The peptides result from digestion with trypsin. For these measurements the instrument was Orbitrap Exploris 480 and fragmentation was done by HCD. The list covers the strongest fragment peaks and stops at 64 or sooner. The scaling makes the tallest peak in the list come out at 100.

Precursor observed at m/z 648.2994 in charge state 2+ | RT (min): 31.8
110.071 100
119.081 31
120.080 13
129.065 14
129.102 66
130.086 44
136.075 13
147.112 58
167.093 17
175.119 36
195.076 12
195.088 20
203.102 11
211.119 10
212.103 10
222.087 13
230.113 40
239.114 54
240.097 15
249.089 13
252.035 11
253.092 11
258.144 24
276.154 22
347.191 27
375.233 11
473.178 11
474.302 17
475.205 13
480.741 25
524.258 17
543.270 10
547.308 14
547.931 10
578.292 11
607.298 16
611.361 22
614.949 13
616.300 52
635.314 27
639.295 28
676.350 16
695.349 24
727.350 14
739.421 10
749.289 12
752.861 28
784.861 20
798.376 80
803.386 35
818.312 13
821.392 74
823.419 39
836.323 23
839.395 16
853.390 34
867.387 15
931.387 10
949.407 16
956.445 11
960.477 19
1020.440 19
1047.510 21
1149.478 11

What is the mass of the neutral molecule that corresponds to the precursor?
1294.584 Da, where the mass equals 2 times (m/z − 1.00728).

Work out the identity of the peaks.
147.112 y1 +K, 276.154 y2 +E, 347.191 y3 +A, 547.308 y5 +SI, 676.350 y6 +E, 823.419 y7 +F, 960.477 y8 +H, 480.741 y8++, 1047.510 y9 +S, 524.258 y9++, 249.089 b2 +M[+15.9949]T, 473.178 b4 +SH, 749.289 b6 +FE, 836.323 b7 +S, 949.407 b8 +I, 475.205 b8++, 1020.440 b9 +A, 1149.478 b10 +E, 129.102 y1-H2O, 130.086 y1-NH3, 258.144 y2-H2O, 818.312 b7-H2O, 931.387 b8-H2O, 956.445 b9-CH4SO, 616.300 precursor-CH4SO++, 639.295 precursor-H2O++, 110.071 immonium H, 120.080 immonium F

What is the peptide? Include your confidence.
M[+15.9949]TSHFESIAEK 99%